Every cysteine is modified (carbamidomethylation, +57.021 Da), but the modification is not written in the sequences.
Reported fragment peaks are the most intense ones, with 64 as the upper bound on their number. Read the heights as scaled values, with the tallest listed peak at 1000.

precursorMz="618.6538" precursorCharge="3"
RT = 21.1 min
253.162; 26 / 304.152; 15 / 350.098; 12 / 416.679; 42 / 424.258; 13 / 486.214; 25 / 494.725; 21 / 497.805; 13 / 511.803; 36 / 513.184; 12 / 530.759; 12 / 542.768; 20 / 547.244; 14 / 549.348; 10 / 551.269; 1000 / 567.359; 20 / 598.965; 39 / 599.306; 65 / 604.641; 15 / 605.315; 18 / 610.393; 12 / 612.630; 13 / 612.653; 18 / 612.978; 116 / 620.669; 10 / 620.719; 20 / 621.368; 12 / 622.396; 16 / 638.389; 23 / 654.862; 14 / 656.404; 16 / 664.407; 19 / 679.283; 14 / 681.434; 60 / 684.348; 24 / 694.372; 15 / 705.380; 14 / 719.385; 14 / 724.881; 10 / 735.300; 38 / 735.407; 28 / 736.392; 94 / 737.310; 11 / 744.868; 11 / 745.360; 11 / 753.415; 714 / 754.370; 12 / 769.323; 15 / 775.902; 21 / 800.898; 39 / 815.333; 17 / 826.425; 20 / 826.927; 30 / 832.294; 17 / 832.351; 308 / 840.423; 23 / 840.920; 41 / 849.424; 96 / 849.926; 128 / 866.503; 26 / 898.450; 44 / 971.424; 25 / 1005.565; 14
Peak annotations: 547.244 y4+ | 735.300 y6+ +GM | 832.351 y7+ +P | 416.679 y7++ | 494.725 y8++ +R | 551.269 y9++ +I | 800.898 y14++ | 849.424 y15++ +P | 567.359 b5+ | 638.389 b6+ +A | 753.415 b7+ +D | 866.503 b8+ +I | 511.803 b9++ +R | 775.902 b14++ | 840.423 b15++ +E | 815.333 y7-NH3+ | 971.424 y8-NH3+ | 486.214 y8-NH3++ | 840.920 y15-NH3++ | 549.348 b5-H2O+ | 621.368 b6-NH3+ | 735.407 b7-H2O+ | 736.392 b7-NH3+ | 1005.565 b9-NH3+ | 610.393 a6+ | 612.653 precursor-H2O+++ | 612.978 precursor-NH3+++ | 849.926 y15++ isotope
Call: RPLTVADIRPGMENER
Confidence: confident
Other candidates: nothing close
Elemental formula: C77H132N26O25S; Monoisotopic mass: 1852.9578 Da; Cleavages seen: 11 of 15; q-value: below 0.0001; Precursor neutral mass: 1852.940 Da; Order taken from the database: L3-V5, G11-M12, E13-N14

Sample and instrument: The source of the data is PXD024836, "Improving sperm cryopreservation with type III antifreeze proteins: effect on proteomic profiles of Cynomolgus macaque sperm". Sample details: organism: Macaca fascicularis; material: sperm. The digest was prepared with trypsin. Acquisition was done on timsTOF Pro.